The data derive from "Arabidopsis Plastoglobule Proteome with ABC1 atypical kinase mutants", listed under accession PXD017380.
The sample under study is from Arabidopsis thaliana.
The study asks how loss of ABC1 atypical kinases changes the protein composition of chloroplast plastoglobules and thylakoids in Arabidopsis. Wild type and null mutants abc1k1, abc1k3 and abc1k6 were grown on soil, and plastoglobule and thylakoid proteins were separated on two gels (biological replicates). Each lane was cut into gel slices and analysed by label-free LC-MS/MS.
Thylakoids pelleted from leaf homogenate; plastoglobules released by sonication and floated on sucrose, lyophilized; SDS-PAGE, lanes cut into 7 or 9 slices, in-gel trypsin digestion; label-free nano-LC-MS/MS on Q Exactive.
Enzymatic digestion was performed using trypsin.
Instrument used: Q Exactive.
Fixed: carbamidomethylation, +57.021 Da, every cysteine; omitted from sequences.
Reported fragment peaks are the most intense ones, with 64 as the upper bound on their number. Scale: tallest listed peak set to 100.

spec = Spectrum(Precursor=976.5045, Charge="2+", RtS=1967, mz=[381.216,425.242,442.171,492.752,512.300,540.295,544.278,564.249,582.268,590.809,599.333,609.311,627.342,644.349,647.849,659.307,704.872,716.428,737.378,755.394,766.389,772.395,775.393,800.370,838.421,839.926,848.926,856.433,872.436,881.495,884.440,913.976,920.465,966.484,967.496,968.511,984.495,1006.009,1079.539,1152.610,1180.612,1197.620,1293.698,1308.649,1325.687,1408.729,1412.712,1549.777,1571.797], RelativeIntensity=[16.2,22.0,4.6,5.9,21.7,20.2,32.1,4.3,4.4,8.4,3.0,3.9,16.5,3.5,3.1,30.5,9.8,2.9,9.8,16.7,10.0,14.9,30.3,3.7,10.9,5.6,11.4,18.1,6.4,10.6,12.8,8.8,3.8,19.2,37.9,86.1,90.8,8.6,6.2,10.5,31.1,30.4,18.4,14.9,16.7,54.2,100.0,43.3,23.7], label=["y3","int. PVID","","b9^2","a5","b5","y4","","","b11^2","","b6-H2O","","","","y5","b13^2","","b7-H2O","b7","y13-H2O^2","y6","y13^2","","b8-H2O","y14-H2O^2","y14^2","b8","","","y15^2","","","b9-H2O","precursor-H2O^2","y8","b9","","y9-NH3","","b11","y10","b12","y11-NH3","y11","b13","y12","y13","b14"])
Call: LAAFHSQTQPVIDYYAK, probability 0.99
Modifications: none
Elemental formula: C91H134N22O26
Calculated monoisotopic mass: 1950.9840 Da
Precursor mass error: +5.4 ppm
Bonds covered: 12 of 16
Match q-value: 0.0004
Neutral mass: 1950.994 Da
Order not shown by the fragments: L1-A2, P10-V11, Y15-K17